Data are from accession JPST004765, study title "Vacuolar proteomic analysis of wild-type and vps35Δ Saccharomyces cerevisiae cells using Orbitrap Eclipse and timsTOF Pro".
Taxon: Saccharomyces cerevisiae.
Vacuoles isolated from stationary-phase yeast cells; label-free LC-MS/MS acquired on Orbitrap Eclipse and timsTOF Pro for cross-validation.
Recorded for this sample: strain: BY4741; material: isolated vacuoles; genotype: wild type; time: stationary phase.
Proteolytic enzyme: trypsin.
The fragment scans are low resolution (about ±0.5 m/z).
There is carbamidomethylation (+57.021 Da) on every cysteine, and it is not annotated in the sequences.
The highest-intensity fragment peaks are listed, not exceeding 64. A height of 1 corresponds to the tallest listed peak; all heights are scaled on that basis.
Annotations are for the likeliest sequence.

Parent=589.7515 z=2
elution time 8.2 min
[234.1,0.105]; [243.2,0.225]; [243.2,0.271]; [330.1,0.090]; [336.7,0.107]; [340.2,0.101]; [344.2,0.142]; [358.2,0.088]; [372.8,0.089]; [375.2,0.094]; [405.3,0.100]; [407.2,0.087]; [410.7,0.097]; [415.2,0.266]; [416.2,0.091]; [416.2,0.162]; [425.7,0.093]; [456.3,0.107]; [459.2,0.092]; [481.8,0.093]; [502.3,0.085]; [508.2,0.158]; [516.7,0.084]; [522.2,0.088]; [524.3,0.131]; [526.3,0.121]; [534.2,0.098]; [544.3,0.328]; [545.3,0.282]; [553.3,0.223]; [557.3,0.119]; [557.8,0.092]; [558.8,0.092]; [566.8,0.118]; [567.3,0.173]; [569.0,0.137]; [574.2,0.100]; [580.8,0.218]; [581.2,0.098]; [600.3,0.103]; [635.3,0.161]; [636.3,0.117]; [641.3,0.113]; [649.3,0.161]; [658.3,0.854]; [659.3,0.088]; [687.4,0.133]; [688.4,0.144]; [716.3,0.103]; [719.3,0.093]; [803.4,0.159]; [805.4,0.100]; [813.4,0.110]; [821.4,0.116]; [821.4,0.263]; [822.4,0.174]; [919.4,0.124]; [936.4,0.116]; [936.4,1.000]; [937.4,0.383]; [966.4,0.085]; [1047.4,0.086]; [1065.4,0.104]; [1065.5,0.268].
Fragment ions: 344.2 [y3 +THS], 415.2 [y4 +A], 544.3 [y5 +E], 658.3 [y6 +N], 821.4 [y7 +Y], 936.4 [y8 +D], 1065.5 [y9 +E], 358.2 [b3 +LED], 635.3 [b5 +YN], 526.3 [y5-H2O], 641.3 [y6-NH3], 803.4 [y7-H2O], 1047.4 [y9-H2O], 340.2 [b3-H2O], 243.2 [y2 or b2], 330.1 [a3 or y6²⁺], 919.4 [b8-NH3 or y8-NH3], 580.8 [parent-H2O²⁺], 416.2 [y4 isotope], 659.3 [y6 isotope], 822.4 [y7 isotope], 937.4 [y8 isotope]
Proposed sequence: LEDYNEATHS
Confidence in the match: near certain, 99%
PTMs: none
Share of listed intensity explained: 51%
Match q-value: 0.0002
Source protein: Sterol 24-C-methyltransferase ERG6 (ERG6, P25087)
Protein positions: 63-72
Specificity: one end was not made by the enzyme